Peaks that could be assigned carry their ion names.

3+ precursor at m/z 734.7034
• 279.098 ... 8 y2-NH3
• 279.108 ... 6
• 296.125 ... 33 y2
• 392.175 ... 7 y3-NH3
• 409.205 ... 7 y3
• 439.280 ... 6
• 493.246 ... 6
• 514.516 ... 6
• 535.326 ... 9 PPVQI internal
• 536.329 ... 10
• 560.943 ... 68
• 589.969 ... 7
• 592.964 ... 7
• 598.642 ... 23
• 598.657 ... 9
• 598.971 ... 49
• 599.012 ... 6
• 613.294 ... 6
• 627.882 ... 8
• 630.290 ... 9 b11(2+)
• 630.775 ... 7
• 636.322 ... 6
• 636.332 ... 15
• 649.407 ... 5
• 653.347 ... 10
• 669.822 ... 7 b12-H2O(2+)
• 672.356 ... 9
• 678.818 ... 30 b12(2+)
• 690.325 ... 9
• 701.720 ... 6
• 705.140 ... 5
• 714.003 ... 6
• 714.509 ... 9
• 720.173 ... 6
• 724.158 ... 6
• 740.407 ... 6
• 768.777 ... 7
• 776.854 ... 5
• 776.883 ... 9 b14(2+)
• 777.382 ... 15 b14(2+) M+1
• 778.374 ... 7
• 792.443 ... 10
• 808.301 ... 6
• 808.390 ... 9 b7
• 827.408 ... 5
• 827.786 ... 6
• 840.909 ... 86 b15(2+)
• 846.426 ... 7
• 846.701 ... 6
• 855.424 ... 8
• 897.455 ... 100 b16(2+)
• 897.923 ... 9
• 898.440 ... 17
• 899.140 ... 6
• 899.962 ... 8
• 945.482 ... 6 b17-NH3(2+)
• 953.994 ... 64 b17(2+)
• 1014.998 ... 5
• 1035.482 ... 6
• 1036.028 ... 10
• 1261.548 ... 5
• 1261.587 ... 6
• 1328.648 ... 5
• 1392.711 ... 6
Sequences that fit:
1) SHLQDNIQHADPPVQILYN, 0.90
Elemental formula: C97H148N28O31 | Calculated mass: 2201.0865 Da | Intensity explained: 46% | Cleavages seen: 7 of 18 | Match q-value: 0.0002 | From protein: Eukaryotic translation initiation factor 3 subunit C (Eif3c, Q8R1B4) | Neutral mass: 2201.088 Da | Stretches of unproven order: S1-I7, Q8-D11, P13-V14, Y18-N19

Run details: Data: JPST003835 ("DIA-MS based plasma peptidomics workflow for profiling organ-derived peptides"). Source organism: Mus musculus. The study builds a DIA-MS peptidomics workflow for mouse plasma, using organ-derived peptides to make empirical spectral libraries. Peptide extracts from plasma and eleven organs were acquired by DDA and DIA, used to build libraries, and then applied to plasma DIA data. Experimental condition: material: liver; extract: endogenous peptide extract. Digestion: none; peptides measured without protease treatment. Analysis was carried out on timsTOF HT.